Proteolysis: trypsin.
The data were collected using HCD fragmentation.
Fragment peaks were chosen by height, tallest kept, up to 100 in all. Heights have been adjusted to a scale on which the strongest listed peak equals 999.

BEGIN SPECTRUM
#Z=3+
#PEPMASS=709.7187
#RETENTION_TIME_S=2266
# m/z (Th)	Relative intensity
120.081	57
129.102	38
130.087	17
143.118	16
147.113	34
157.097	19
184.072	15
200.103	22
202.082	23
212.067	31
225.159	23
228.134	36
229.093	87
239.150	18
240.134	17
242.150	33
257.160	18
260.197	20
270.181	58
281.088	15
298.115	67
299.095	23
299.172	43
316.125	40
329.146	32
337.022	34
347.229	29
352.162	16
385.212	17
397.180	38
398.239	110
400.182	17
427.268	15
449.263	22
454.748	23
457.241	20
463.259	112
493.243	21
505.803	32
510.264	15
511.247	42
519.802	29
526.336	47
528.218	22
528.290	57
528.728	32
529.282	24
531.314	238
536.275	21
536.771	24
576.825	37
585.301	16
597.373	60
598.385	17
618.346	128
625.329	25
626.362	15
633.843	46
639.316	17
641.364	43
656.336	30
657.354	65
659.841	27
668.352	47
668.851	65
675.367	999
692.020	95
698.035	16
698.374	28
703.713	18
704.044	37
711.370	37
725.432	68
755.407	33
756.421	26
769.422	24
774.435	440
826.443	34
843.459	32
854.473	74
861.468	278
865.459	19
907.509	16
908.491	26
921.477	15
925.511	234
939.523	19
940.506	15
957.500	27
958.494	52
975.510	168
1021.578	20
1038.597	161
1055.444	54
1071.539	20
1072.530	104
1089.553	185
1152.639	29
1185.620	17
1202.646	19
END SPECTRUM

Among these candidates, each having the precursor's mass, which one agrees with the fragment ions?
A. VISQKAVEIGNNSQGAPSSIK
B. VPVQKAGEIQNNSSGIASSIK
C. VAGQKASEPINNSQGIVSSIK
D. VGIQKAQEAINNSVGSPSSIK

Pick D, VGIQKAQEAINNSVGSPSSIK. Matching the b and y ions to the spectrum gives 4 for A, 4 for B, 4 for C and 27 for D.

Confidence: 0.99
Interpreted peaks:
147.113,y1 +K
260.197,y2 +I
347.229,y3 +S
531.314,y5 +PS
618.346,y6 +S
675.367,y7 +G
774.435,y8 +V
861.468,y9 +S
975.510,y10 +N
1089.553,y11 +N
1202.646,y12 +I
865.459,y17 2+
157.097,b2 +VG
270.181,b3 +I
398.239,b4 +Q
526.336,b5 +K
597.373,b6 +A
725.432,b7 +Q
854.473,b8 +E
925.511,b9 +A
463.259,b9 2+
1038.597,b10 +I
519.802,b10 2+
1152.639,b11 +N
576.825,b11 2+
633.843,b12 2+ +N
755.407,b15 2+ +SVG
130.087,y1-NH3
657.354,y7-H2O
756.421,y8-H2O
843.459,y9-H2O
957.500,y10-H2O
1071.539,y11-H2O
1072.530,y11-NH3
536.275,y11-H2O 2+
536.771,y11-NH3 2+
1185.620,y12-NH3
907.509,b9-H2O
908.491,b9-NH3
454.748,b9-NH3 2+
1021.578,b10-NH3
625.329,b12-NH3 2+
668.352,b13-H2O 2+
668.851,b13-NH3 2+
129.102,a2
703.713,prec-H2O 3+
704.044,prec-NH3 3+
184.072,internal NS-H2O
200.103,internal AQ
202.082,internal NS
228.134,internal IN
229.093,internal NN
242.150,internal IQ
257.160,internal QK
298.115,internal NNS-H2O
299.172,internal GIQ
316.125,internal NNS
329.146,internal AQE
400.182,internal AQEA
427.268,internal GIQK
457.241,internal KAQE